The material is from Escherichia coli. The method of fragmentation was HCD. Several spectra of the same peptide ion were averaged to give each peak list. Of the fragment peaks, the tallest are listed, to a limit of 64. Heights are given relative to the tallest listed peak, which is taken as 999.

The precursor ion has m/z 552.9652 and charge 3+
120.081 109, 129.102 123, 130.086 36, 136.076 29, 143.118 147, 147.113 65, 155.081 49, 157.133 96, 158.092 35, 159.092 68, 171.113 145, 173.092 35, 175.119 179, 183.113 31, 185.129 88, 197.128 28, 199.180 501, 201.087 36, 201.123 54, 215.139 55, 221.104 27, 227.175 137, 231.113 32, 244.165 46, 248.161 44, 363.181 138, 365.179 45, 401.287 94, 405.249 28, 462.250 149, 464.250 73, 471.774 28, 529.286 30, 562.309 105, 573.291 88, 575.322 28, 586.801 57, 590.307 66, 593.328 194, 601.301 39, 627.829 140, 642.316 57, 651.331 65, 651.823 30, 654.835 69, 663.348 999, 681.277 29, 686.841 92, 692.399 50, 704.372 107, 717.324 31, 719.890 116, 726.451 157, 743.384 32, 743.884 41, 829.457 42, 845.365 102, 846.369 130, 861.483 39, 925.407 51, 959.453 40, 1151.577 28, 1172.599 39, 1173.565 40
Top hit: LIAMAENM[Carbamidomethyl]PIDILR, probability 75%; else LIAM[Carbamidomethyl]AENMPIDILR, probability 10%; else anything else, probability 15%
Taxon: Escherichia coli
Peaks accounted for for the leading candidate: a2 199.180, y1 175.119, y6 726.451, b2 227.175, y3 401.287, y1-NH3 158.092